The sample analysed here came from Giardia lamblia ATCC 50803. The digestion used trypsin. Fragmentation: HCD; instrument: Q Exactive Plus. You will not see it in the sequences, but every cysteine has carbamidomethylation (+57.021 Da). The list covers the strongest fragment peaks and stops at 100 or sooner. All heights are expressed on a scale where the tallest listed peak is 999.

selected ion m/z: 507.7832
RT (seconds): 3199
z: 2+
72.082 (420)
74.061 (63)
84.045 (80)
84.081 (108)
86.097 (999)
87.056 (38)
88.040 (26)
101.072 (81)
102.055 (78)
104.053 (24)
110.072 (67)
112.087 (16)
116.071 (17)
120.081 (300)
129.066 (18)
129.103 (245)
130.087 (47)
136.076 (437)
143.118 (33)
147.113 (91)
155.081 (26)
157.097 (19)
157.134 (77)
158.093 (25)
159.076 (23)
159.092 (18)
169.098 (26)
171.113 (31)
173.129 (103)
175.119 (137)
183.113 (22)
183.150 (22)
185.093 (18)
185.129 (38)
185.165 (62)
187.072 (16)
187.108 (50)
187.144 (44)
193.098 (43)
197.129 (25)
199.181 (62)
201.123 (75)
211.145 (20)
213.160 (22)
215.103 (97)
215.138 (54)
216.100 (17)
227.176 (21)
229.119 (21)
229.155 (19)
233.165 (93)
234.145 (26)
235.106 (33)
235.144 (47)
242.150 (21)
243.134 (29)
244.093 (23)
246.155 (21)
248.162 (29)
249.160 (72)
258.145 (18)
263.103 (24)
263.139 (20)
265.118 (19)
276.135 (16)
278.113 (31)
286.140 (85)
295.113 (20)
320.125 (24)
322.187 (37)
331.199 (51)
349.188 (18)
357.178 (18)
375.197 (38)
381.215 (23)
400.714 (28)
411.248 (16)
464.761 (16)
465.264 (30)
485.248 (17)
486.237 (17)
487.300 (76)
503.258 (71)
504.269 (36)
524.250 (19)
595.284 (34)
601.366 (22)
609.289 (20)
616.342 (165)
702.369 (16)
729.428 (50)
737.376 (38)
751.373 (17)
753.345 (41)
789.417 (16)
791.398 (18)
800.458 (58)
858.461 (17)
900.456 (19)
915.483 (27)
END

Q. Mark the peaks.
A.
72.082,imm. V
84.045,imm. E-H2O
86.097,imm. L/I
88.040,imm. D
102.055,imm. E
112.087,imm. R-NH3
158.093,y1-NH3
175.119,y1
187.108,a2
215.103,b2
242.150,GAL internal
246.155,y2
258.145,a3
286.140,b3
381.215,b4-H2O
487.300,y5
616.342,y6
729.428,y7
800.458,y8
915.483,y9

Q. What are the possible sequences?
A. VDALEGALAR
ID confidence: high, 99%

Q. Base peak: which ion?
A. m/z 86.097 corresponds to imm. L/I, i.e. the immonium ion of leucine or isoleucine.

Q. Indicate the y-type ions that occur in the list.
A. y1, y2, y5, y6, y7, y8 and y9.

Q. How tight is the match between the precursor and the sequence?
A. m/z (calc) = 507.7826; error = +1.3 ppm.